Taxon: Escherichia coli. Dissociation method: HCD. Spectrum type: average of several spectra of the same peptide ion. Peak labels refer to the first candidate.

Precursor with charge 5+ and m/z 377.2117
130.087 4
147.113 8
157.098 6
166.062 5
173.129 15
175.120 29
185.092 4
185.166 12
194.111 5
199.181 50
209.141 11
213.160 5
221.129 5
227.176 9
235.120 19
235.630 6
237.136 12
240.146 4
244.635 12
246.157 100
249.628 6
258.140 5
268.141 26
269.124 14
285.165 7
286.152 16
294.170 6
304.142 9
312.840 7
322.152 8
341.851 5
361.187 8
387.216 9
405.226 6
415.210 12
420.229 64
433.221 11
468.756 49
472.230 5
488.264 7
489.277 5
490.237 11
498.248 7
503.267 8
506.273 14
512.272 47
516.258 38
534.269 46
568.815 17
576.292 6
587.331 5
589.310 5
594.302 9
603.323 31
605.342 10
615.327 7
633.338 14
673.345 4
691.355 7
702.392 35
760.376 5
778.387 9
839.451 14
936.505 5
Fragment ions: int. SP-CO = 157.098, y1 = 175.120, int. SP = 185.092, int. VL-CO = 185.166, int. LI-CO = 199.181, int. HV-CO = 209.141, int. VL = 213.160, int. LI = 227.176, int. PH = 235.120, int. HV = 237.136, y2 = 246.157, b2-H2O = 268.141, b2-NH3 = 269.124, b2 = 286.152, int. SPH-H2O = 304.142, y8 3+ = 312.840, int. SPH = 322.152, y9 3+ = 341.851, y3 = 361.187, a3 = 405.226, b3-H2O = 415.210, y7 2+ = 420.229, b3 = 433.221, y8 2+ = 468.756, y4 = 489.277, y9-H2O 2+ = 503.267, a4 = 506.273, y9 2+ = 512.272, b4-H2O = 516.258, b4 = 534.269, y10 2+ = 568.815, y5 = 603.323, a5 = 605.342, b5-H2O = 615.327, b5 = 633.338, int. PHVNKD = 691.355, y6 = 702.392, y7 = 839.451, y8 = 936.505
Candidates:
- ERFTVLISPHVNKDAR	99%
Molecular formula: C83H136N26O24; Organism: Escherichia coli